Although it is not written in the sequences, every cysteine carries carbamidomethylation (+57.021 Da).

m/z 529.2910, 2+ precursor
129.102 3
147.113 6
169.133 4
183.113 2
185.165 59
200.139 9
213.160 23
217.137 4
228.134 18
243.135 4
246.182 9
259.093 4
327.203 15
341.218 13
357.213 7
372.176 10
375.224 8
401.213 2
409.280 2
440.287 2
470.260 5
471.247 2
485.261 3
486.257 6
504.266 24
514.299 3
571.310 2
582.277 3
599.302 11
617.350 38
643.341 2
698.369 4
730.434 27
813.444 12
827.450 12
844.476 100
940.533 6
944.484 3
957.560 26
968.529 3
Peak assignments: 401.213 y3 +PER, 514.299 y4 +I, 643.341 y5 +E, 813.444 y7 +GL, 944.484 y8 +M, 217.137 a2
Assignment: LMGLEIPER, 0.90
Molecular formula: C46H80N12O14S | Monoisotopic mass: 1056.5638 Da | Precursor error: +3.5 ppm | Matched intensity: 5% | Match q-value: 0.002 | Measured neutral mass: 1056.567 Da
Probably co-isolated: VLNLIEEVK/2 at m/z 528.82, with 147.113 y1, 213.160 b2, 246.182 y2, 327.203 b3, 375.224 y3, 440.287 b4, 504.266 y4, 617.350 y5, 730.434 y6, 844.476 y7, 957.560 y8

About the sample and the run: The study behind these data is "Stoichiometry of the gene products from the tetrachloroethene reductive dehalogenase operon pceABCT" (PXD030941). Sonication lysis, ultracentrifugation into soluble and membrane fractions, RapiGest, reduction/alkylation, Trypsin/LysC digestion, C18 stage tip; nanoLC C18 150 min gradient on Orbitrap Exploris 480, DDA top10 HCD. The digestion used trypsin. The instrument used was Orbitrap Exploris 480.